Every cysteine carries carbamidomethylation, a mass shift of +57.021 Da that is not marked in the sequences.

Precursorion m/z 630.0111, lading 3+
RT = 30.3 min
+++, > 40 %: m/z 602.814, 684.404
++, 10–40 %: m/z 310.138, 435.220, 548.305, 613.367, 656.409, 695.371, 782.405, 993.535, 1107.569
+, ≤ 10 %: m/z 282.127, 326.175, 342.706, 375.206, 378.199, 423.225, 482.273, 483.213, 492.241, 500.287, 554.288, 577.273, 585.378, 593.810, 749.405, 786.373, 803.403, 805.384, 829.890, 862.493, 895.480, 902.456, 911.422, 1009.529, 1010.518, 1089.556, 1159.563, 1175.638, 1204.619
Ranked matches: {"RLETLAPPDLSFLGGSSK": "99%"}
PTMs: none
Molecular formula: C84H138N22O27
Monoisotopic mass: 1887.0102 Da
Mass error: +0.7 ppm
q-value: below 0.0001
Precursor neutral mass: 1887.011 Da
Identified fragments: 310.138 (PPD internal); 342.706 (b6²⁺); 378.199 (y4); 423.225 (PPDL internal); 435.220 (y5); 482.273 (b4-H2O); 500.287 (b4); 548.305 (y6); 554.288 (y11²⁺); 593.810 (y12-H2O²⁺); 602.814 (y12²⁺); 613.367 (b5); 656.409 (a6); 684.404 (b6); 695.371 (y7); 782.405 (y8); 993.535 (b9); 1010.518 (y10); 1089.556 (y11-H2O); 1107.569 (y11); 1175.638 (b11-H2O); 1204.619 (y12)

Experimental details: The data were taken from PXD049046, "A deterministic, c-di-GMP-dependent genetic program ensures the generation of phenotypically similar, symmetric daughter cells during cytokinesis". The biological source of the sample is Myxococcus xanthus. Experimental condition: material: cells; treatment: biotin 100 µM and cephalexin 35 µg/ml; time: 4 h; medium: 1% CTT liquid medium; extract: streptavidin enrichment of biotinylated proteins, on-bead tryptic digest. Digest: trypsin. Instrument and fragmentation method: Orbitrap Exploris 480, HCD.